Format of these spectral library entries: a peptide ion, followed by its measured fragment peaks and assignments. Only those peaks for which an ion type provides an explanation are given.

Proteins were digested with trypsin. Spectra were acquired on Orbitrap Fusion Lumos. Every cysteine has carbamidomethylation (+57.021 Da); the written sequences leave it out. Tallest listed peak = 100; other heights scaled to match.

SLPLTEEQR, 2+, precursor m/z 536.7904
86.0973 8.3 L/I immonium
173.1272 17.1 a2
201.1275 22.2 b2
280.1686 14.0 b3-H2O
298.1771 7.8 b3
331.6620 8.6 y5++
432.2225 8.3 y3
644.3086 12.1 y5-H2O
662.3111 100.0 y5
775.4175 6.0 y6
872.4396 53.5 y7
Probability correct: 99%